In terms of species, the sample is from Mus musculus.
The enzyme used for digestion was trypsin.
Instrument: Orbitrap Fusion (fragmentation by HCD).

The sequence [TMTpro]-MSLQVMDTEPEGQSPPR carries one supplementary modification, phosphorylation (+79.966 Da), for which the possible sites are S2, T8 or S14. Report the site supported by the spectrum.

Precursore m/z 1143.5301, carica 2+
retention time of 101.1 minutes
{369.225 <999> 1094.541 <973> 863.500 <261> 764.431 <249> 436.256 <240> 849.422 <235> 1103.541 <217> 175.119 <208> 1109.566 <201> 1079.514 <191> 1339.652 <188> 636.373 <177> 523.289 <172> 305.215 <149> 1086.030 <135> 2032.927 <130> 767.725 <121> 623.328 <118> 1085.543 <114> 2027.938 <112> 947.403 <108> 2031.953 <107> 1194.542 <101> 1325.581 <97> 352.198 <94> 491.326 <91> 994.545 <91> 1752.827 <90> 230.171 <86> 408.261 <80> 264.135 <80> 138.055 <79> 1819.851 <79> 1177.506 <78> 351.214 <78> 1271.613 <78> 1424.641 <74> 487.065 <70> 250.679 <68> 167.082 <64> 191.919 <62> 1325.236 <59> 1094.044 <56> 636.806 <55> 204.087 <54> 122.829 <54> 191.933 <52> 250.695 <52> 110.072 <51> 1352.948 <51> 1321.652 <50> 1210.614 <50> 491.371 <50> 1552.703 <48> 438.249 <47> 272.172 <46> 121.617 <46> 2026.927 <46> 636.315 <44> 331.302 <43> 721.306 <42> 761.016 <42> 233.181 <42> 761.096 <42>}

Ion(s) y8 at 947.403, b8 at 1210.614 and b9 at 1339.652: match for S14, no match for T8. Putting the modification on S14 matches b4 at 764.431, b5 at 863.500 and b7 at 1109.566; putting it on S2 does not. The peptide is [TMTpro]-MSLQVMDTEPEGQS[Phospho]PPR, with the modification on S14.

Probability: 99%
Ion assignments:
369.225,y3
1094.541,precursor-H3PO4(2+)
863.500,b5
764.431,b4
436.256,b1
849.422,y8-H3PO4
175.119,y1
1109.566,b7
1079.514,y10-H3PO4
1339.652,b9
636.373,b3
523.289,b2
305.215,tag ion
623.328,y6-H3PO4
947.403,y8
1194.542,y11-H3PO4
1325.581,y12-H3PO4
352.198,y3-NH3
994.545,b6
1752.827,y16-H3PO4
408.261,a1
1819.851,b14-H3PO4
351.214,y3-H2O
1424.641,y13-H3PO4
1321.652,b9-H2O
1210.614,b8
1552.703,y14-H3PO4
438.249,y4-H3PO4
272.172,y2
721.306,y6